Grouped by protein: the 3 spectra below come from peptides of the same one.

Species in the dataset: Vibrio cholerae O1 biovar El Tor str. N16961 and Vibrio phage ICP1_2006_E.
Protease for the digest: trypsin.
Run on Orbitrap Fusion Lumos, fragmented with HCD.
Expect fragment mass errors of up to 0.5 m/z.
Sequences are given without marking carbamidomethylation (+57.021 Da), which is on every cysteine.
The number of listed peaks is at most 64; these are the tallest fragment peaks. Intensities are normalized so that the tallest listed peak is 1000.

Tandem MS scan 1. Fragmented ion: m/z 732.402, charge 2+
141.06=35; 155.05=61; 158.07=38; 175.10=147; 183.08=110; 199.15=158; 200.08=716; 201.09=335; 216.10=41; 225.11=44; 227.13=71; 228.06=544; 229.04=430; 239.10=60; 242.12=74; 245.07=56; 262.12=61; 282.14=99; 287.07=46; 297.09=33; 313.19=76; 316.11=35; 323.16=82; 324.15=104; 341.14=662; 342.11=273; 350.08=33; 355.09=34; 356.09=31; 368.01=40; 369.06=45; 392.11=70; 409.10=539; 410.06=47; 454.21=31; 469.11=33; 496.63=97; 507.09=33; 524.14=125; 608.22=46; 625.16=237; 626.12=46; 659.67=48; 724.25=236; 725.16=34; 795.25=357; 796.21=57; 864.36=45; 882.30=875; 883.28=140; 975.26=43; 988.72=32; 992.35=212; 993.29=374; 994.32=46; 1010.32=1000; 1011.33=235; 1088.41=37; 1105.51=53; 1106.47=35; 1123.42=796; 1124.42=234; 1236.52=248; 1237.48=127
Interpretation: NLLIQSAVTDFSR, probability 0.99
Peak assignments: [(158.07, "y1-17"), (175.10, "y1"), (200.08, "a2"), (228.06, "b2"), (245.07, "y2-17"), (262.12, "y2"), (313.19, "a3"), (323.16, "b3-18"), (324.15, "b3-17"), (341.14, "b3"), (392.11, "y3-17"), (409.10, "y3"), (410.06, "y3 iso1"), (454.21, "b4"), (496.63, "y9-18^2"), (507.09, "y4-17"), (524.14, "y4"), (608.22, "y5-17"), (625.16, "y5"), (626.12, "y5 iso1"), (724.25, "y6"), (725.16, "y6 iso1"), (795.25, "y7"), (796.21, "y7 iso1"), (864.36, "y8-18"), (882.30, "y8"), (883.28, "y8 iso1"), (992.35, "y9-18"), (1010.32, "y9"), (1011.33, "y9 iso1"), (1105.51, "y10-18"), (1123.42, "y10"), (1124.42, "y10 iso1"), (1236.52, "y11"), (1237.48, "y11 iso1")]

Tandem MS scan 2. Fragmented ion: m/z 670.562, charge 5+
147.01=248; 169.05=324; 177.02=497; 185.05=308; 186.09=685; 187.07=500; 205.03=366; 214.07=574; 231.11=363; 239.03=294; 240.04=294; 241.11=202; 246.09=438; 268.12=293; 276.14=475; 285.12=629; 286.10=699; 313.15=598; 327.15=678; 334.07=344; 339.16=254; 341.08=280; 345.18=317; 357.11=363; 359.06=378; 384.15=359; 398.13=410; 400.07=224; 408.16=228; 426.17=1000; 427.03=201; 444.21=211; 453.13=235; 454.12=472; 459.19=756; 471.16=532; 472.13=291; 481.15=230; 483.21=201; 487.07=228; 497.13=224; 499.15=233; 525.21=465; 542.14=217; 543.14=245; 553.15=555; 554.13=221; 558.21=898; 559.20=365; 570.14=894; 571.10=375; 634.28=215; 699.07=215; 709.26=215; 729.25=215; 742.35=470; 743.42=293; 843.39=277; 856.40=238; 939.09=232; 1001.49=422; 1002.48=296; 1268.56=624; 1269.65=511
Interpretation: ADVANVVGFIDDQQFGEFKPAVGTTALVNVVK, probability 0.99
Peak assignments: [(147.01, "y1"), (246.09, "y2"), (268.12, "b3-18"), (286.10, "b3"), (327.15, "y3-18"), (339.16, "b4-18"), (345.18, "y3"), (357.11, "b4"), (453.13, "b5-18"), (454.12, "b5-17"), (459.19, "y4"), (471.16, "b5"), (553.15, "b6-17"), (554.13, "b6-17 iso1"), (558.21, "y5"), (559.20, "y5 iso1"), (570.14, "b6"), (571.10, "b6 iso1"), (699.07, "y14^2"), (709.26, "b8-17"), (742.35, "y7"), (743.42, "y7 iso1"), (843.39, "y8"), (856.40, "y17-18^2 or b9-17"), (939.09, "y18^2"), (1001.49, "y10"), (1002.48, "y10 iso1"), (1268.56, "y13"), (1269.65, "y13 iso1")]

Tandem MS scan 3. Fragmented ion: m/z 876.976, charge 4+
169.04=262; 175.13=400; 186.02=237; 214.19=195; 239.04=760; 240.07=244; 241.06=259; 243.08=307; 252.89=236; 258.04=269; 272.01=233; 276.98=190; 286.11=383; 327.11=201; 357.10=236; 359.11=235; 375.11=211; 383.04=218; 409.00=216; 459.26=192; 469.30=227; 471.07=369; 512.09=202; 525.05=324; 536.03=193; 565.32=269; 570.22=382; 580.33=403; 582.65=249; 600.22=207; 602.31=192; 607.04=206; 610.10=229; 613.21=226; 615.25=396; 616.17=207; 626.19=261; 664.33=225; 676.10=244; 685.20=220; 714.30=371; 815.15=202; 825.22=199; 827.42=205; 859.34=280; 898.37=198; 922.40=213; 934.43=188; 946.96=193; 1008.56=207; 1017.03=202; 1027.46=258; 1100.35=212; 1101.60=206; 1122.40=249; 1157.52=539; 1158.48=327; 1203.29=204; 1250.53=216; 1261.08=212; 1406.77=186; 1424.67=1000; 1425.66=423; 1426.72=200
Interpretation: ADVANVVGFIDDQQFGEFKPAVGTTALVNVVKR, probability 0.99
Peak assignments: [(175.13, "y1"), (258.04, "a3"), (286.11, "b3"), (357.10, "b4"), (471.07, "b5"), (570.22, "b6"), (615.25, "y5"), (616.17, "y5 iso1"), (664.33, "y13^2"), (714.30, "y6"), (827.42, "y7"), (898.37, "y8"), (1017.03, "y19^2"), (1100.35, "y10"), (1157.52, "y11"), (1158.48, "y11 iso1"), (1203.29, "b23^2"), (1406.77, "y14-18"), (1424.67, "y14"), (1425.66, "y14 iso1")]

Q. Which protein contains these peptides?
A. Uncharacterized protein ORF123 (ORF123, F1D1E6, Vibrio phage).

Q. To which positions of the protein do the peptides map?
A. ADVANVVGFIDDQQFGEFKPAVGTTALVNVVK (47-78), ADVANVVGFIDDQQFGEFKPAVGTTALVNVVKR (47-79), NLLIQSAVTDFSR (113-125).

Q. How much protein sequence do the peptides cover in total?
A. Coverage by residue: 46 of 127 (36%).